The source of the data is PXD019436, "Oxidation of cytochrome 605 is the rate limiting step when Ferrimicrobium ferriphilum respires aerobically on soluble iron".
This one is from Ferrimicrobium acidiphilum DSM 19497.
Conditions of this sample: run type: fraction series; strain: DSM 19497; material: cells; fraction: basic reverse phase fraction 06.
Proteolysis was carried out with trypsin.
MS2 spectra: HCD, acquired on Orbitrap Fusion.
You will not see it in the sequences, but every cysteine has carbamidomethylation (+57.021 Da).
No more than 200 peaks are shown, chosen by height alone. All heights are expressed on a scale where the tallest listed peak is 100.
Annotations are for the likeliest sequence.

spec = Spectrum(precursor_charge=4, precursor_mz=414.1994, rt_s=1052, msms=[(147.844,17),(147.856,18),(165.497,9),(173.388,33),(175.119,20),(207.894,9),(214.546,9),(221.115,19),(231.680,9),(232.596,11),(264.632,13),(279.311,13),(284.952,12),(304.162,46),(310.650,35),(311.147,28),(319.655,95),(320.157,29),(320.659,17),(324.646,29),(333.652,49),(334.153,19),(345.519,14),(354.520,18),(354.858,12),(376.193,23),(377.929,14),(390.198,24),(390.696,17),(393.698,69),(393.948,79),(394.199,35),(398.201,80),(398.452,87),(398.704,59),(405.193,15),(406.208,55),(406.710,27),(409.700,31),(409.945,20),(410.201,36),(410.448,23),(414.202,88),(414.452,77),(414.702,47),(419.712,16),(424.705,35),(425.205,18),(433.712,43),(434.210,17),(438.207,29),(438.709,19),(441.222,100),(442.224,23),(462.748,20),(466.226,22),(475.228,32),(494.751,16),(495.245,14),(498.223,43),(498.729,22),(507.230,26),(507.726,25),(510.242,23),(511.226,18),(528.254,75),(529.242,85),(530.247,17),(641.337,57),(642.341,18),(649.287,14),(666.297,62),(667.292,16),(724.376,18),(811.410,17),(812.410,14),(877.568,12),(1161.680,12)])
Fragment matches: y1 at 175.119; y2 at 304.162; y3 at 441.222; y3++ at 221.115; y4 at 528.254; y4++ at 264.632; y5 at 641.337; y7++ at 438.207; y8++ at 494.751; b4 at 529.242; b5 at 666.297; b5++ at 333.652; b6++ at 390.198; b7++ at 433.712; b8++ at 507.230; b10+++ at 405.193; y4-H2O at 510.242; y6-CH4SO at 724.376; y7-CH4SO at 811.410; y7-CH4SO++ at 406.208; y8-CH4SO++ at 462.748; b4-H2O at 511.226; b5-H2O++ at 324.646; b7-H2O++ at 424.705; b8-H2O++ at 498.223; precursor-CH4SO++++ at 398.201; precursor-H2O++++ at 409.700; precursor-NH3++++ at 409.945; precursor++++ at 414.202; b5++ 13C at 334.153; b6++ 13C at 390.696; precursor-CH4SO++++ 13C at 398.452; precursor-CH4SO++++ 13C2 at 398.704; y7-CH4SO++ 13C at 406.710; precursor++++ 13C at 414.452; precursor++++ 13C2 at 414.702; b7-H2O++ 13C at 425.205; b7++ 13C at 434.210; y7++ 13C at 438.709; y3 13C at 442.224; b8-H2O++ 13C at 498.729; b4 13C at 530.247; y5 13C at 642.341; y7-CH4SO 13C at 812.410
Putative peptide: ERQDHLSM(ox)LSHER
Confidence: 99%
Molecular formula: C66H108N24O24S
Matched intensity: 66%
Cleavages seen: 9 of 12
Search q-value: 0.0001
Source protein: Probable acetyl-CoA acetyltransferase (FEAC_16510, A0A0D8FTW0)
Precursor neutral mass: 1652.768 Da